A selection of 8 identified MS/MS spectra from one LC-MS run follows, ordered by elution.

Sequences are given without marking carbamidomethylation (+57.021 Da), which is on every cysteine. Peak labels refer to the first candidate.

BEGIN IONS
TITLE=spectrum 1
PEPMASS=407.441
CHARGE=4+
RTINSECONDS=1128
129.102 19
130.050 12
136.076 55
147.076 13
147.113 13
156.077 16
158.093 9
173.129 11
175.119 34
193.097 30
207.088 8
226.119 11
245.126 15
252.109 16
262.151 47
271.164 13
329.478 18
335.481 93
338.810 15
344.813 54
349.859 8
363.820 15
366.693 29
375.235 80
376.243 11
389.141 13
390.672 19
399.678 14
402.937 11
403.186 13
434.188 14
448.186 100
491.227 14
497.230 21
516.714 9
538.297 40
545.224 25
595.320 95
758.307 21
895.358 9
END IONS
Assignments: imm(Y) (136.08), y1-NH3 (158.09), y1 (175.12), y2-NH3 (245.13), b2 (252.11), y2 (262.15), b8+++ (344.81), b9+++ (363.82), y6++ (366.69), y3 (375.24), b6++ (390.67), precursor-H2O++++ (402.94), precursor-NH3++++ (403.19), b7++ (448.19), y12+++ (497.23), b8++ (516.71), y4 (538.30), b9++ (545.22), y5 (595.32), b7 (895.36)
Peptide: HNERQDDHGYISR (0.99)
Formula: C66H99N25O24; Backbone bonds with an ion: 9 of 12

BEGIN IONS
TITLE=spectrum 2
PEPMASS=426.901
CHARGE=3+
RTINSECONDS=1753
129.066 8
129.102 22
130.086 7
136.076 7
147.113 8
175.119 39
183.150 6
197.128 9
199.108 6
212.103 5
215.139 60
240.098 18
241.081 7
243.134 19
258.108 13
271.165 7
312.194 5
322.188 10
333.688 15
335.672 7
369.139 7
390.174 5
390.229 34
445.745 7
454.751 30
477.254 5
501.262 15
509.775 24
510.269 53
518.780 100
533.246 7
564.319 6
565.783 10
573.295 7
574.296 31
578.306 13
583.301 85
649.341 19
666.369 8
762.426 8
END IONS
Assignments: imm(Y) (136.08), y1 (175.12), a2 (215.14), int. EQ-H2O (240.10), b2 (243.13), int. EQ (258.11), y5++ (333.69), y6++ (390.23), y7-H2O++ (445.75), y7++ (454.75), y3-NH3 (477.25), y8-H2O++ (509.78), y8-NH3++ (510.27), y8++ (518.78), y9-H2O++ (574.30), y4-NH3 (578.31), y9++ (583.30), y5-NH3 (649.34), y5 (666.37), y6-NH3 (762.43)
Peptide: LEQEIATYRR (0.99)
Formula: C55H91N17O18; Backbone bonds with an ion: 6 of 9

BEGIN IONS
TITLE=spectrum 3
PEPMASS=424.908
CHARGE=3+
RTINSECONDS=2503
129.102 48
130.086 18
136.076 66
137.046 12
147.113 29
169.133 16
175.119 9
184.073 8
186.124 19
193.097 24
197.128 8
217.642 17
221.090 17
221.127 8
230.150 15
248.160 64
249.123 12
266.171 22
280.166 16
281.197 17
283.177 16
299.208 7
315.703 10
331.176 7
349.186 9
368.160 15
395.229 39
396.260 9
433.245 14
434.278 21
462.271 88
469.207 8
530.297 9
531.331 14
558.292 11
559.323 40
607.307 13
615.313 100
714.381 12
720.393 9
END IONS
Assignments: y1-H2O (129.10), y1-NH3 (130.09), imm(Y) (136.08), y1 (147.11), int. PV-CO (169.13), b2 (186.12), int. GY-CO (193.10), int. PV (197.13), int. GY (221.09), int. FT-CO (221.13), y2-H2O (230.15), y2 (248.16), int. FT (249.12), b5++ (280.17), b3-H2O (281.20), b3 (299.21), int. GYF (368.16), y3 (395.23), a4 (434.28), b4 (462.27), int. GYFT (469.21), a5 (531.33), y4 (558.29), b5 (559.32), y5 (615.31), y6 (714.38)
Peptide: GKIYPVGYFTK (0.99)
Formula: C63H93N13O15; Backbone bonds with an ion: 9 of 10

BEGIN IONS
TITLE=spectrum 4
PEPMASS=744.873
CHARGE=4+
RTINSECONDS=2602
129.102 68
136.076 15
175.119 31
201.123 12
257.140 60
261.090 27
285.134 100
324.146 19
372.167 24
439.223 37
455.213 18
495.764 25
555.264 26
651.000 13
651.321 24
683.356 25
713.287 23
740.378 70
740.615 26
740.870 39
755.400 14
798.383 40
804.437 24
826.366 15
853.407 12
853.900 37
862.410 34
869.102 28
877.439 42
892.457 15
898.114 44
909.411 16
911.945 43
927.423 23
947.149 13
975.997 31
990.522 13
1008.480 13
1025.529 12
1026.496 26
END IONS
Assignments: y1 (175.12), int. TV (201.12), a2 (257.14), b2 (285.13), b3 (372.17), y7++ (439.22), b8-H2O++ (455.21), y8++ (495.76), y4 (555.26), y16+++ (651.00), y5 (683.36), b6 (713.29), y6 (740.38), precursor-NH3++++ (740.62), y12++ (740.87), y19+++ (755.40), y13++ (798.38), b7 (826.37), y14-H2O++ (853.41), y14-NH3++ (853.90), y14++ (862.41), y22+++ (869.10), y7 (877.44), y23+++ (898.11), b8-H2O (909.41), y15++ (911.95), b8 (927.42), y24+++ (947.15), y16++ (976.00), y8 (990.52), b9-H2O (1008.48), y17++ (1025.53), b9 (1026.50)
Peptide: HFSPEDLTVKVQDDFVEIHGKHNER (0.99)
Formula: C131H198N38O42; Backbone bonds with an ion: 17 of 24

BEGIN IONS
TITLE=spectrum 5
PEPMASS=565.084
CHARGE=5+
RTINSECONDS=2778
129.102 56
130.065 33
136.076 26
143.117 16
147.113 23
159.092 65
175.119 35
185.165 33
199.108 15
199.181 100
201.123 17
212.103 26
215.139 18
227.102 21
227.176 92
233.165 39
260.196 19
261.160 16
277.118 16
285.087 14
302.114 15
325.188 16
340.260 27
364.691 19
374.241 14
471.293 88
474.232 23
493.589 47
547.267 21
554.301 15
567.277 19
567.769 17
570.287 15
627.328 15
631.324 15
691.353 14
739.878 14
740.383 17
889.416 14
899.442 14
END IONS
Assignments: y1-H2O (129.10), y1 (147.11), a2 (199.18), b2 (227.18), y2 (260.20), int. PNL (325.19), b3 (340.26), y6++ (364.69), y3 (374.24), y4 (471.29), y5 (631.32), y8 (899.44)
Peptide: IIIFEQENFQGHSHELNGPCPNLK (0.90)
Formula: C125H189N35O38S; Backbone bonds with an ion: 9 of 23

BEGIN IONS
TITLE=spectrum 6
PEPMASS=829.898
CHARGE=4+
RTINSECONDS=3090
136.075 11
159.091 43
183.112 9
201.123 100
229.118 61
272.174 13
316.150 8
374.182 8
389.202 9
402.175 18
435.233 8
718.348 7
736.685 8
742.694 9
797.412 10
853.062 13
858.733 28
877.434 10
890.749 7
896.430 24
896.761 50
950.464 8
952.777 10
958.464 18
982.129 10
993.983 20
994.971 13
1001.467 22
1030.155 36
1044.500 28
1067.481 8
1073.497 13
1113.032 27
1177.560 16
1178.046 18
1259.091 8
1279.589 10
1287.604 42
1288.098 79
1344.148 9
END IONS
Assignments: imm(Y) (136.08), imm(W) (159.09), a2 (201.12), b2 (229.12), y2 (272.17), b3 (316.15), y6++ (389.20), int. SGAW (402.18), y3 (435.23), y21+++ (858.73), y22+++ (896.43), y22+++ iso1 (896.76), y15++ (950.46), y23+++ (958.46), y24+++ (982.13), y16++ (993.98), y26+++ (1030.16), y17++ (1044.50), y18++ (1113.03), y19++ (1177.56), y20++ (1259.09), y21++ (1287.60), y21++ iso1 (1288.10), y22++ (1344.15)
Peptide: VESGAWIGYEHTSFCGQQFILERGEYPR (0.99)
Formula: C149H214N40O45S; Backbone bonds with an ion: 15 of 27

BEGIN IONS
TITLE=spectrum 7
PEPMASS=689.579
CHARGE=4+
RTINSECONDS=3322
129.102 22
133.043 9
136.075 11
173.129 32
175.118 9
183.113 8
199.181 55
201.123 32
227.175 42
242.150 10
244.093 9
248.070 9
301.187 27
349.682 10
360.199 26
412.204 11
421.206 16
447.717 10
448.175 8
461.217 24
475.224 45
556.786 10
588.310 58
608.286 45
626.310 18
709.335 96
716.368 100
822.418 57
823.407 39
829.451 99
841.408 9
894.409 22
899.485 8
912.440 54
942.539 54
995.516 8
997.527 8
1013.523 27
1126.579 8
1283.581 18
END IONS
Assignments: y1-H2O (129.10), imm(C(cam)) (133.04), int. ADG (244.09), y3 (301.19), y4 (461.22), y5 (608.29), b6 (626.31), y6 (709.34), y7 (822.42), b8 (841.41), b9 (912.44), y12 (1283.58)
Peptide: LPSNVDQSALSCSLSADGMLTFCGPK (0.90)
Formula: C115H187N31O41S3; Backbone bonds with an ion: 9 of 25
Likely interfering peptide: ILTATVDNANILLQIDNAR (3+), giving y1 (175.12), b2 (227.18), y3 (360.20), y4 (475.22), y5 (588.31), y6 (716.37), y7 (829.45), b9 (899.49), y8 (942.54), b10 (1013.52)

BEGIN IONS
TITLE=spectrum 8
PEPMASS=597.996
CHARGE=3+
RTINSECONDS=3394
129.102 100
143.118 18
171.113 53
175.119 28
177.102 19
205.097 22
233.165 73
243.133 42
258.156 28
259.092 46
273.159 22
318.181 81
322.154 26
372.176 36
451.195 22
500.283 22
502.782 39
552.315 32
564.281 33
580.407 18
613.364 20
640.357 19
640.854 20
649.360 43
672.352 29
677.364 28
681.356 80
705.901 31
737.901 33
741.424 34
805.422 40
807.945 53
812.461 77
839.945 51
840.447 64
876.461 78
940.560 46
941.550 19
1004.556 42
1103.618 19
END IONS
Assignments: a2 (143.12), b2 (171.11), y1 (175.12), int. GF-CO (177.10), int. GF (205.10), int. IE (243.13), y2-CH4SO (258.16), int. EE (259.09), b3 (318.18), y2 (322.15), int. IEE (372.18), y3 (451.20), y4-CH4SO (500.28), y8++ (502.78), y9++ (552.32), y4 (564.28), y5-CH4SO (613.36), y11-CH4SO++ (649.36), y11-H2O++ (672.35), y5 (677.36), y11++ (681.36), y12-CH4SO++ (705.90), y12++ (737.90), y6-CH4SO (741.42), y6 (805.42), y14-CH4SO++ (807.95), y7-CH4SO (812.46), y14++ (839.95), y14++ iso1 (840.45), y7 (876.46), y8-CH4SO (940.56), y8 (1004.56), y9 (1103.62)
Peptide: IGFIEEVKAQILEM[Oxidation]R (0.99)
Formula: C80H134N20O24S; Backbone bonds with an ion: 13 of 14

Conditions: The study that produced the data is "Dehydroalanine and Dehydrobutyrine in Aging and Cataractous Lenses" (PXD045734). The sample analysed here came from Homo sapiens. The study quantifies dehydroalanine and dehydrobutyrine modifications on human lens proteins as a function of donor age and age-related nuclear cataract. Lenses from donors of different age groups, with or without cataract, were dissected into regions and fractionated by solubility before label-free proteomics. Lens regions homogenized and split into water-soluble, urea-soluble and urea-insoluble fractions; reduced, alkylated, trypsin-digested, STAGE-tip cleaned; nanoLC C18 90-min gradient, Q Exactive Plus, data-dependent HCD MS/MS. Conditions of this sample: material: lens fiber cells; extract: urea-insoluble fraction; lens region: cortex. Protease for the digest: trypsin. These are HCD spectra.